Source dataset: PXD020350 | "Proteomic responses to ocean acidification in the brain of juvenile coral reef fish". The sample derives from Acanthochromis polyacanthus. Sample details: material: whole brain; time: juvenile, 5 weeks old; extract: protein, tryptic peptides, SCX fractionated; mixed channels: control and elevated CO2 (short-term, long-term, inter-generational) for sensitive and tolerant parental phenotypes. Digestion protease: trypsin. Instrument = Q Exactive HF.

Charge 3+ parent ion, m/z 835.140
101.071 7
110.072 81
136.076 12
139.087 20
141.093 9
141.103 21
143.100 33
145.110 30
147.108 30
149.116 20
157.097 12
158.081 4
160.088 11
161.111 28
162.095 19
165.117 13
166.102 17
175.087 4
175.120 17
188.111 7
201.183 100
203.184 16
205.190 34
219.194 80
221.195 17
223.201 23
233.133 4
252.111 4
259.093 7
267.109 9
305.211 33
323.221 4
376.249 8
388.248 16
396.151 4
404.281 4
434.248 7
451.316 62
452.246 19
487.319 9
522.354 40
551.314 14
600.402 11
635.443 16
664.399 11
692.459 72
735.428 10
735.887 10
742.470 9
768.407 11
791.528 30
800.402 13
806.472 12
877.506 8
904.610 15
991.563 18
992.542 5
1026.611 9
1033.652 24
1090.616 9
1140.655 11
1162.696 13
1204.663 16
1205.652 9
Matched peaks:
110.072	immonium H
157.097	GV internal
252.111	NH internal
259.093	EE internal
267.109	HE internal
305.211	intact tag
396.151	HEE internal
451.316	y1
452.246	b1
487.319	b2-CH4SO
522.354	y2
551.314	b2
600.402	b3-CH4SO
635.443	y3
664.399	b3
692.459	y4
735.428	b4
735.887	b12(2+)
742.470	b5-CH4SO
791.528	y5
800.402	b13(2+)
806.472	b5
877.506	b6
904.610	y6
1033.652	y7
1090.616	b9
1162.696	y8
1204.663	b10
Ranked matches: {"(+304.21)-M(+15.99)VLAAAGGVNHEELVGLAK(+304.21)": "confident, 99%"}
Modifications: an iTRAQ 8-plex tag on the N-terminus, oxidation on M1 and an iTRAQ 8-plex tag on K19 | Calculated monoisotopic mass: 2502.4090 Da | Share of listed intensity explained: 46% | Bonds covered: 16 of 18 | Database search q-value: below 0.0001 | From protein: Mitochondrial-processing peptidase subunit beta (A0A3Q1EBC9) | Organism: Acanthochromis polyacanthus | Observed mass: 2502.398 Da